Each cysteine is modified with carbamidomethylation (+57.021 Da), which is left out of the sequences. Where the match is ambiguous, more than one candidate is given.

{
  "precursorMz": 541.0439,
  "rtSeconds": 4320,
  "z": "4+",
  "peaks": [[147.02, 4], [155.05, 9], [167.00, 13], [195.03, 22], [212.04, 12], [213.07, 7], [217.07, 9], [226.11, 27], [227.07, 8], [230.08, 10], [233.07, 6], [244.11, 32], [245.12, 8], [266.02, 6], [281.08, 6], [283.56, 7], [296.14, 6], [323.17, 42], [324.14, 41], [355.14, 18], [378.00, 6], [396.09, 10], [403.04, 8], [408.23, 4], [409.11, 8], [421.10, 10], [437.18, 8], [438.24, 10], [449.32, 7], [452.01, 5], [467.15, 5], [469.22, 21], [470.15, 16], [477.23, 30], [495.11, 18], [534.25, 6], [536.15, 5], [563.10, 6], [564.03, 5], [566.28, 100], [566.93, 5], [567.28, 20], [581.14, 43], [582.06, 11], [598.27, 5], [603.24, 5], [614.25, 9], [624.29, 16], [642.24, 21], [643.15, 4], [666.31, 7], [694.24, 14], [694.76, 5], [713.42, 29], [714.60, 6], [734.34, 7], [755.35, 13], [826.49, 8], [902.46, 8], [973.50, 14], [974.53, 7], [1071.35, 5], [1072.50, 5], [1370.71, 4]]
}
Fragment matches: 147.02 -> y1 | 226.11 -> y2-H2O | 230.08 -> a2 | 244.11 -> y2 | 283.56 -> y5++ | 355.14 -> b3 or y3-NH3 | 396.09 -> b7++ | 469.22 -> y4 | 563.10 -> b5-H2O | 566.28 -> y5 | 581.14 -> b5 | 582.06 -> b5 M+1 | 666.31 -> a6 | 694.24 -> b6 | 713.42 -> y6 | 714.60 -> y6 M+1 | 734.34 -> y14++ | 826.49 -> y7 | 973.50 -> y8 | 974.53 -> y8 M+1 | 1071.35 -> b11-H2O | 1072.50 -> y9 | 1370.71 -> y13
Interpretation: CPPPELPGGPSVFIFPPKPK
Confidence: 99%
Modified residues: only the fixed ones
Mass error: +1.1 ppm
Share of listed intensity explained: 46%
Bonds covered: 11 of 19

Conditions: The digestion used trypsin. Acquired with HCD fragmentation. Expect fragment mass errors of up to 0.5 m/z.